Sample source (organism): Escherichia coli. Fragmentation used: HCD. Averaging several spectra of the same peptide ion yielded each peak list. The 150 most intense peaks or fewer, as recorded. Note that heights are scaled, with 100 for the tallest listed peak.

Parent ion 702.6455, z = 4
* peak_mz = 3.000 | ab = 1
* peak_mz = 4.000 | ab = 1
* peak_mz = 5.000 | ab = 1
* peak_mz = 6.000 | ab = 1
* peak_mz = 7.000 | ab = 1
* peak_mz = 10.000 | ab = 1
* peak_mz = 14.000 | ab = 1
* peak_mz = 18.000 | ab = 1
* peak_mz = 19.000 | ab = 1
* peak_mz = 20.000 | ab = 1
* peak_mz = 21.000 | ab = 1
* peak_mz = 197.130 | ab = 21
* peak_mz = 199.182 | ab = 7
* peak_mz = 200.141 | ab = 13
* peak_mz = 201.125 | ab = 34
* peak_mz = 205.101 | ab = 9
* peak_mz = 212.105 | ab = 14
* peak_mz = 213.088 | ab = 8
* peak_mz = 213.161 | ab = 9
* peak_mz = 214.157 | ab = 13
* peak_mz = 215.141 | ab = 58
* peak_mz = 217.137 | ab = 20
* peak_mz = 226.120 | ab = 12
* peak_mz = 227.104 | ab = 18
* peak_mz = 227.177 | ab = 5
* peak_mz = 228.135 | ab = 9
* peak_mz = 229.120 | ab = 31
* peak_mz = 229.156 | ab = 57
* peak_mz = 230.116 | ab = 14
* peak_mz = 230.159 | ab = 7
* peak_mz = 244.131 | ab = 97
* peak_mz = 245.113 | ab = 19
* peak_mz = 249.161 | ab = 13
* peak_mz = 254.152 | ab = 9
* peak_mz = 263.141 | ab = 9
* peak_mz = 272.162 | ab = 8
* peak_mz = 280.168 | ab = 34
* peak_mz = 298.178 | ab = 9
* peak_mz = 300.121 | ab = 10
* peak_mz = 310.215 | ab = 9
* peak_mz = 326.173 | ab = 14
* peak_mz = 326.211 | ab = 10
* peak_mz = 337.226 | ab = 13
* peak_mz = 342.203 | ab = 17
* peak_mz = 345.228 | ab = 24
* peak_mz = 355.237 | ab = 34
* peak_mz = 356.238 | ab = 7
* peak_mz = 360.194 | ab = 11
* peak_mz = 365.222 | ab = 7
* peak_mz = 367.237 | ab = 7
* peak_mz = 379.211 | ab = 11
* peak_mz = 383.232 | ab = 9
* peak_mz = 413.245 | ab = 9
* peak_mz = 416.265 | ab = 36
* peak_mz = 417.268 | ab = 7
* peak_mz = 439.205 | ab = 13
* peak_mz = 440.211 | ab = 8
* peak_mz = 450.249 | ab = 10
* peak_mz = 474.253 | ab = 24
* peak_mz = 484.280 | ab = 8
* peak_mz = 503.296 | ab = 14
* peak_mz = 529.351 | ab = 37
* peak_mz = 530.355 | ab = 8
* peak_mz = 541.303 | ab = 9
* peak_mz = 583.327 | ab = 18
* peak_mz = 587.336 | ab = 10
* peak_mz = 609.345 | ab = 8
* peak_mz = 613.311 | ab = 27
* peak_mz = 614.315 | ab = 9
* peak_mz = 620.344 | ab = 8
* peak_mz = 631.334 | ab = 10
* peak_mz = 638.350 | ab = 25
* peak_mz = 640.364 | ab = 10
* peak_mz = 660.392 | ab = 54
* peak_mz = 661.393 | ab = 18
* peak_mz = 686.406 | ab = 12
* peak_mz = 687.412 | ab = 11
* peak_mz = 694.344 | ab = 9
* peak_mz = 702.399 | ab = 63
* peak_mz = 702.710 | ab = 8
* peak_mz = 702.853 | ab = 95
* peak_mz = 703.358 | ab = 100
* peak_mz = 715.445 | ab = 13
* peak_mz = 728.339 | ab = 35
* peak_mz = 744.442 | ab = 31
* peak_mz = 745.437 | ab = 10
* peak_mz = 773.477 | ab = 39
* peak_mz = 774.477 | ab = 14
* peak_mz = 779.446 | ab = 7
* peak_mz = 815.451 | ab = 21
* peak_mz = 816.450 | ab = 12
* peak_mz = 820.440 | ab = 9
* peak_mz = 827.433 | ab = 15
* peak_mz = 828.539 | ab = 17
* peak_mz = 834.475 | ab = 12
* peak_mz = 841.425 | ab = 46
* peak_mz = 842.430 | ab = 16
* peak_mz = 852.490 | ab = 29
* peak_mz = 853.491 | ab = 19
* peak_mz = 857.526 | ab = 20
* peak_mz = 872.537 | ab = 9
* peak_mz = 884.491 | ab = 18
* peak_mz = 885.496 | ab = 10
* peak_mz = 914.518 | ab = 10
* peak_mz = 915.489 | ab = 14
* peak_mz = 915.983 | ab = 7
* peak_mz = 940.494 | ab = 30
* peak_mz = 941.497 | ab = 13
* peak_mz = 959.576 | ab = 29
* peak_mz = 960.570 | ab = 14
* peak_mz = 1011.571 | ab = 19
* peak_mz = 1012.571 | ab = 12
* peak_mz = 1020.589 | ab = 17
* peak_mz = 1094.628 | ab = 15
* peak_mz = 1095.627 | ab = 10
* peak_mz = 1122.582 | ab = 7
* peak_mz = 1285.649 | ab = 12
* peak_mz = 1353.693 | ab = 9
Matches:
#1 QLLPIYDKPMIYYPLSVLMLAGIR [very likely]
Molecular formula: C134H215N29O32S2
Explained intensity: 17%
Bonds covered: 7 of 23
From protein: Glucose-1-phosphate thymidylyltransferase 2 (rffH, P61887)
Organism: Escherichia coli
Marked peaks: 214.16: a2 | 337.23: b3-H2O | 345.23: y3 | 355.24: b3 | 356.24: b3 iso1 | 416.27: y4 | 417.27: y4 iso1 | 529.35: y5 | 530.36: y5 iso1 | 660.39: y6 | 661.39: y6 iso1 | 773.48: y7 | 774.48: y7 iso1 | 959.58: y9 | 960.57: y9 iso1